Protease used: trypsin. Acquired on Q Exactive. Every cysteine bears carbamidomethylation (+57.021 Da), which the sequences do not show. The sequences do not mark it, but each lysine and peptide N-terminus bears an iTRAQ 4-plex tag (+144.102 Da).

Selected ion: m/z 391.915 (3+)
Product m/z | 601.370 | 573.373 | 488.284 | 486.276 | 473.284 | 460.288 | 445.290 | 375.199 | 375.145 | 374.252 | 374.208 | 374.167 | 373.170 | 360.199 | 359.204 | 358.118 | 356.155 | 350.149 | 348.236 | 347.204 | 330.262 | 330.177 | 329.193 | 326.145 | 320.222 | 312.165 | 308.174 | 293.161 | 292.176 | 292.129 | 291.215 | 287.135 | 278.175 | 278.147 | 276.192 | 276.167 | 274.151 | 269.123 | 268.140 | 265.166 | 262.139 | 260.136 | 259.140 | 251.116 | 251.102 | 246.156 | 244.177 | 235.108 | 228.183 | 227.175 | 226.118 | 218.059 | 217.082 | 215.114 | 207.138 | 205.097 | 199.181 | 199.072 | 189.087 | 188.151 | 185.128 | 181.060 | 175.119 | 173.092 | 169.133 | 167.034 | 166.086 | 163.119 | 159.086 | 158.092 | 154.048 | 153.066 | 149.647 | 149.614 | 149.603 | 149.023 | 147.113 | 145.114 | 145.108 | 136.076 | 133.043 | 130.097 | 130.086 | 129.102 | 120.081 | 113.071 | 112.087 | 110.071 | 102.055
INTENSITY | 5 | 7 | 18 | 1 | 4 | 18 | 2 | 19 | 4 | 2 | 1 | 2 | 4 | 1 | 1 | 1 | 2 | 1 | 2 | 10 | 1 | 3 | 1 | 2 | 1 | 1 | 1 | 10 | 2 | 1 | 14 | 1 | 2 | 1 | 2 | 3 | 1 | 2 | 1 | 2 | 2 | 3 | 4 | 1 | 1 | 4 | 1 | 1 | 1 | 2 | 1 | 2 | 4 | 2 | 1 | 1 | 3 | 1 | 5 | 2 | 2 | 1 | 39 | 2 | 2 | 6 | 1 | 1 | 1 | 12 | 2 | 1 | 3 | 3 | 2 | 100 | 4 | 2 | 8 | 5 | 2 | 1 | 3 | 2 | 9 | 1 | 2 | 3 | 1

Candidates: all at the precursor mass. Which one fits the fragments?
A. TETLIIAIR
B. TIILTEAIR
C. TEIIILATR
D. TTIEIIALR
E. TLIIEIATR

Candidate C, TEIIILATR. Tally of matched b and y ions: 3 for A, 3 for B, 9 for C, 4 for D and 5 for E.

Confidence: 99%
Labelled peaks: immonium E at 102.055, immonium R-NH3 at 112.087, cleaved tag at 145.108, y1-NH3 at 158.092, y1 at 175.119, b1 at 246.156, y2-NH3 at 259.140, y2 at 276.167, y3-H2O at 329.193, y3-NH3 at 330.177, y3 at 347.204, b2 at 375.199, y4 at 460.288, b3 at 488.284, y5 at 573.373, b4 at 601.370